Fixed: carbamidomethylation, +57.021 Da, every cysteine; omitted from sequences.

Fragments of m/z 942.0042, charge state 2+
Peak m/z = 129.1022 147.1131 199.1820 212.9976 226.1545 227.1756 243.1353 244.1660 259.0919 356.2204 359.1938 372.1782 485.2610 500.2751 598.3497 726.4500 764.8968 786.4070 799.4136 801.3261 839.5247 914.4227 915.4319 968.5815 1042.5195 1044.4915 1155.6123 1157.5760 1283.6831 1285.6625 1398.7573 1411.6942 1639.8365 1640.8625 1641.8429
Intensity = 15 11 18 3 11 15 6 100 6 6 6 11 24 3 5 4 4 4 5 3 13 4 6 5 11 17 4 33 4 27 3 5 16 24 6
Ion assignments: y(1) +K (147.1131) | y(2) +P (244.1660) | y(3) +D (359.1938) | y(7) (786.4070) | y(8) +E (915.4319) | y(9) +E (1044.4915) | y(10) +L (1157.5760) | y(11) +K (1285.6625) | y(12) +L (1398.7573) | b(2) +LL (227.1756) | b(3) +E (356.2204) | b(4) +E (485.2610) | b(5) +L (598.3497) | b(6) +K (726.4500) | b(7) +L (839.5247) | b(8) +E (968.5815) | b(11) +EGE (1283.6831) | b(14) +QID (1639.8365) | y(1)-H2O (129.1022) | y(2)-H2O (226.1545) | a(2) (199.1820) | internal-LE (243.1353) | internal-EE (259.0919) | internal-LEE (372.1782) | internal-EELK (500.2751)
Likeliest peptide: LLEELKLEEGEQIDPK (very high, 99%)
Elemental formula: C83H139N19O30
Mass error: +0.2 ppm
Bond coverage: 12 of 15
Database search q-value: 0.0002
Measured neutral mass: 1881.994 Da

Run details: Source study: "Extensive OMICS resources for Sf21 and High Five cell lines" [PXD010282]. Species listed for the study: Spodoptera frugiperda and Trichoplusia ni. Sample details: strain: High Five; material: cells; extract: tryptic peptides, high pH reversed-phase prefractionated; method: MaxQuant Andromeda peak list, HCD FTMS. Cleavage enzyme: trypsin. Fragment peaks have been charge-reduced to 1+ wherever their charge could be determined.